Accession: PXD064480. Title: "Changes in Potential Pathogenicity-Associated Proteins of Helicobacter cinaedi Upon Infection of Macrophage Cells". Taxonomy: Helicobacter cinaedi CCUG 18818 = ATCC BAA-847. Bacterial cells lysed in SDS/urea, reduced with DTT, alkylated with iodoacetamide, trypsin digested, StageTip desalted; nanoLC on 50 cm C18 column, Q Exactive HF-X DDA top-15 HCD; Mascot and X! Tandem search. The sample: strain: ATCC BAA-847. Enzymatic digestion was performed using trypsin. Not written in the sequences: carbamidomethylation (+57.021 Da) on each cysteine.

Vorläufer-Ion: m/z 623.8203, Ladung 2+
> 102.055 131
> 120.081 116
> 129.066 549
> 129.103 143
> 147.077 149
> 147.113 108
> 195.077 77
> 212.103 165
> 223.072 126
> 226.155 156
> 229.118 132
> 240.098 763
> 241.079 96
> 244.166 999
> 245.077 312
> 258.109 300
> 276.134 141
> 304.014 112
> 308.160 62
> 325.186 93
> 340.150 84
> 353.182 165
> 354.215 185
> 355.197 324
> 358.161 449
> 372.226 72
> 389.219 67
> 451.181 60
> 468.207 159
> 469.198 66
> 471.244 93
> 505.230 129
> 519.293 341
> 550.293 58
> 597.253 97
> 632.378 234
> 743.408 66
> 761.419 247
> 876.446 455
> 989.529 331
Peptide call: EQLDEIFQPK
Confidence: very high, 99%
Competing matches: nothing close
Modified residues: none; Intensity explained: 83%; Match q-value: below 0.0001; Observed mass: 1245.626 Da
Peaks accounted for:
147.11,y1
244.17,y2
372.23,y3
519.29,y4
632.38,y5
761.42,y6
876.45,y7
989.53,y8
258.11,b2
129.10,y1-H2O
226.16,y2-H2O
354.22,y3-H2O
355.20,y3-NH3
743.41,y6-H2O
550.29,y9-H2O^2
240.10,b2-H2O
241.08,b2-NH3
353.18,b3-H2O
468.21,b4-H2O
469.20,b4-NH3
597.25,b5-H2O
102.06,a1
229.12,int LD
245.08,int DE
276.13,int FQ
340.15,int LDE-H2O
358.16,int LDE
389.22,int IFQ
471.24,int LDEI
505.23,int DEIF
120.08,F immonium